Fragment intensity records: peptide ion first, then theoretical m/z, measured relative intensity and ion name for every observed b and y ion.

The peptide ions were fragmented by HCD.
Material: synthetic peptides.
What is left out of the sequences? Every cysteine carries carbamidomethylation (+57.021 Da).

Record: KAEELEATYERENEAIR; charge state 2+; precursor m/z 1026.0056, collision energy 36
175.12 = 999 [y1],
200.14 = 70 [b2],
288.20 = 60 [y2],
329.18 = 70 [b3],
359.24 = 549 [y3],
458.22 = 70 [b4],
488.28 = 40 [y4],
571.31 = 150 [b5],
602.33 = 290 [y5],
676.33 = 430 [y11^2+],
700.35 = 130 [b6],
731.37 = 150 [y6],
771.39 = 50 [b7],
797.40 = 360 [y13^2+],
861.92 = 260 [y14^2+],
872.44 = 40 [b8],
887.47 = 110 [y7],
926.44 = 40 [y15^2+],
938.95 = 70 [b16^2+],
961.96 = 160 [y16^2+],
1164.54 = 70 [b10],
1320.64 = 50 [b11],
1351.66 = 40 [y11],
1692.77 = 40 [b14],
1876.89 = 60 [b16]

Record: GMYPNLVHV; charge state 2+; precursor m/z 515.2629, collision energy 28
118.09 = 10 [y1],
189.07 = 160 [b2],
255.15 = 310 [y2],
339.70 = 430 [y6^2+],
352.13 = 60 [b3],
354.21 = 70 [y3],
421.23 = 350 [y7^2+],
467.30 = 50 [y4],
581.34 = 110 [y5],
678.39 = 999 [y6],
841.46 = 210 [y7]

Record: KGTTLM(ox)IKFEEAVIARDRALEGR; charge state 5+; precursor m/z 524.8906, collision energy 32
175.12 = 170 [y1],
186.12 = 40 [b2],
232.14 = 110 [y2],
287.17 = 20 [b3],
324.67 = 20 [b6^2+],
351.21 = 80 [y6^2+],
408.72 = 20 [y7^2+],
442.92 = 170 [y12^3+],
474.27 = 20 [y4],
485.94 = 100 [y13^3+],
486.77 = 20 [y8^2+],
501.30 = 70 [b5],
522.29 = 200 [y9^2+],
528.95 = 200 [y14^3+],
545.30 = 50 [y5],
577.98 = 999 [y15^3+],
578.83 = 40 [y10^2+],
583.32 = 20 [b10^2+],
620.67 = 360 [y16^3+],
628.37 = 20 [y11^2+],
647.84 = 40 [b11^2+],
648.34 = 70 [b6],
658.37 = 250 [y17^3+],
707.38 = 120 [y18^3+],
728.40 = 40 [y13^2+],
745.08 = 50 [y19^3+],
761.42 = 50 [b7],
866.46 = 20 [y15^2+]

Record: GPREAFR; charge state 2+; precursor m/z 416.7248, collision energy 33
155.08 = 130 [b2],
175.12 = 999 [y1],
311.18 = 110 [b3],
322.19 = 50 [y2],
388.21 = 80 [y6^2+],
393.22 = 260 [y3],
440.23 = 70 [b4],
511.26 = 270 [b5],
522.27 = 559 [y4],
658.33 = 370 [b6]

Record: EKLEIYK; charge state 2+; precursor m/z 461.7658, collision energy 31
147.11 = 639 [y1],
258.14 = 80 [b2],
310.18 = 999 [y2],
333.20 = 20 [y5^2+],
371.23 = 130 [b3],
397.24 = 200 [y6^2+],
423.26 = 430 [y3],
500.27 = 60 [b4],
552.30 = 380 [y4],
613.36 = 40 [b5],
665.39 = 769 [y5],
776.42 = 30 [b6],
793.48 = 30 [y6]